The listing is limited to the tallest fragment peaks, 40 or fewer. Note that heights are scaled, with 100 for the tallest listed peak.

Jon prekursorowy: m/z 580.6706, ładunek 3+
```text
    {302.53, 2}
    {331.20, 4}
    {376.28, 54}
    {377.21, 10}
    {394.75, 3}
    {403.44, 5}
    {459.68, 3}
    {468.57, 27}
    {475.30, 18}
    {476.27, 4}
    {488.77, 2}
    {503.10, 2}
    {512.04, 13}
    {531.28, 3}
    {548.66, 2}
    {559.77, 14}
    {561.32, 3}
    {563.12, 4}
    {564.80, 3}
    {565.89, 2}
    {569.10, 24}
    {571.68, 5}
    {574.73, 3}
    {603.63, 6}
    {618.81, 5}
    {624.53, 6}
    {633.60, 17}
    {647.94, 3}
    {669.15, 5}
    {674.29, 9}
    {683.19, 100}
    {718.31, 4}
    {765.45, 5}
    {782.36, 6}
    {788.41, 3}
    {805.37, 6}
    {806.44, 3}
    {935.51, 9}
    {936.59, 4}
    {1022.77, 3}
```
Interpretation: [+229.1629]-TSLSFK[+42.0106]SDQVK[+229.1629], probability 99%
Elemental formula: C72[13C]8H132N16[15N]2O24 | Theoretical neutral mass: 1738.9871 Da | Intensity explained: 78% | Cleavages seen: 8 of 10 | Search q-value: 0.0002 | Protein match: E3 ubiquitin-protein ligase TRIM33 (TRIM33, Q9UPN9) | Location: 764-774
Assignments: {"y1": 376.28, "y2": 475.30, "y5": 805.37, "y5^2": 403.44, "b1": 331.20, "b3": 531.28, "b5": 765.45, "b6": 935.51, "b6^2": 468.57, "b7^2": 512.04, "b8^2": 569.10, "b9^2": 633.60, "b10^2": 683.19, "y5-NH3": 788.41, "b10-NH3^2 or b10-H2O^2": 674.29, "y1 isotope": 377.21, "y2 isotope": 476.27, "y5 isotope": 806.44, "b6 isotope": 936.59}

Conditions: This sample is of Homo sapiens origin. Conditions of this sample: material: cells; health: high grade serous ovarian cancer; extract: acetyl-lysine peptide enrichment (acetylome); multiplexed conditions: cell line pairs (platinum-sensitive and resistant), carboplatin 8 h, 24 h or vehicle, plus bridge channel. The proteins were cleaved with trypsin. Fragmentation: CID; instrument: Orbitrap Fusion. Fragment masses are of low resolution, good to about 0.5 m/z.